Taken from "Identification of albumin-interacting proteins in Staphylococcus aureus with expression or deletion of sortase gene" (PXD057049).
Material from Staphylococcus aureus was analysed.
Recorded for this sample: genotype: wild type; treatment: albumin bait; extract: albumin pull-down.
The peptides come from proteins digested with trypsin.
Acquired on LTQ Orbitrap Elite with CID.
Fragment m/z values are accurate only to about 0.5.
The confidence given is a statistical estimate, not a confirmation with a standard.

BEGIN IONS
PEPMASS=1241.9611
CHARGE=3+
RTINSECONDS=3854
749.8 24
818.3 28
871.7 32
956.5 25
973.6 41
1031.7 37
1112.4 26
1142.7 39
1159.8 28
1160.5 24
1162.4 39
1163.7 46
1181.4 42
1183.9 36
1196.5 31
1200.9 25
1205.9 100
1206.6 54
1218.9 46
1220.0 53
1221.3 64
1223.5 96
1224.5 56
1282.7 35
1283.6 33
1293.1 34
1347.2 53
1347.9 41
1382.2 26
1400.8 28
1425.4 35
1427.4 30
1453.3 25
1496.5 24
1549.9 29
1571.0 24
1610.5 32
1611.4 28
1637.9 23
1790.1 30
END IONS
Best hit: FKDLGEEHFKGLVLIAFSQYLQQC(+57.02)PFDEHVK selected as M+1 (likely, 75%); or FKDLGEEHFKGLVLIAFSQYLQQ(+0.98)C(+57.02)PFDEHVK (unlikely, 5%)
Either deamidation, or the instrument picked a heavier isotope.
Labelled peaks under the best match: 1347.2 = b(23)^2, 1218.9 = b(21)^2, 1162.4 = b(20)^2, 1031.7 = y(8), 1282.7 = b(22)^2, 871.7 = y(7), 1610.5 = y(27)^2, 1400.8 = y(11), 1112.4 = y(18)^2, 956.5 = b(8)